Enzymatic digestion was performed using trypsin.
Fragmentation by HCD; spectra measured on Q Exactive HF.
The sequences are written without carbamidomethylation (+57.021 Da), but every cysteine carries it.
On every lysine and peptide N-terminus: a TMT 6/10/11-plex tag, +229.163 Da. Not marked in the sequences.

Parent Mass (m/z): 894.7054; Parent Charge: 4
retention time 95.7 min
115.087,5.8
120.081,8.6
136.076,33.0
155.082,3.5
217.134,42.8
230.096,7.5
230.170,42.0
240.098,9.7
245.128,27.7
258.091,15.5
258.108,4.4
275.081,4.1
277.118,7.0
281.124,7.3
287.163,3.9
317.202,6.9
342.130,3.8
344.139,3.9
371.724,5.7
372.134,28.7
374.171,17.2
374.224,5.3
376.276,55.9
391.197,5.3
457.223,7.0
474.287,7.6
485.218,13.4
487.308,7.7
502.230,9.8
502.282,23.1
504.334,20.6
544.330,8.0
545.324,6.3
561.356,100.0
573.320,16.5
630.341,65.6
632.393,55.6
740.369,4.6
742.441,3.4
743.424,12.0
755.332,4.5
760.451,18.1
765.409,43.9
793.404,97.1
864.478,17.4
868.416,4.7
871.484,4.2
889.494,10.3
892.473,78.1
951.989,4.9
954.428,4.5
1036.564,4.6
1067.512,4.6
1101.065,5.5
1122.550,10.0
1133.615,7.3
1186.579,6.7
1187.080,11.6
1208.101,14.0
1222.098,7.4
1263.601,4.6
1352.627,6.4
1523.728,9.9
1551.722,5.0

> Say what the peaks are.
376.276 y_1 +K; 504.334 y_2 +Q; 561.356 y_3 +G; 632.393 y_4 +A; 760.451 y_5 +Q; 889.494 y_6 +E; 1036.564 y_7 +F; 1133.615 y_8 +P; 317.202 b_1 +S; 374.224 b_2 +G; 502.282 b_3 +Q; 573.320 b_4 +A; 630.341 b_5 +G; 793.404 b_6 +Y; 892.473 b_7 +V; 1263.601 b_10 +PCN; 951.989 b_16++; 1122.550 b_19++ +PED; 1186.579 b_21++ +AG; 1222.098 b_22++ +A; 487.308 y_2-NH3; 544.330 y_3-NH3; 743.424 y_5-NH3; 871.484 y_6-H2O; 474.287 a_3; 545.324 a_4; 765.409 a_6; 864.478 a_7; 217.134 internal-PF-CO; 230.096 internal-PC-CO; 240.098 internal-EQ-H2O; 245.128 internal-PF; 258.091 internal-PC; 258.108 internal-EQ; 275.081 internal-CN; 277.118 internal-FE; 342.130 internal-PED; 372.134 internal-PCN; 374.171 internal-PFE; 391.197 internal-AGYV; 485.218 internal-PCNI; 502.230 internal-PFEQ; 120.081 Imm-F; 136.076 Imm-Y; 230.170 whole tag; 1187.080 b_21++ isotope

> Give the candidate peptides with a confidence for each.
SGQAGYVPCNILGEARPEDAGAPFEQAGQK
P(correct): 99%

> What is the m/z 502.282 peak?
m/z 502.282 = b_3; the first 3 residues (SGQ), charge 1+.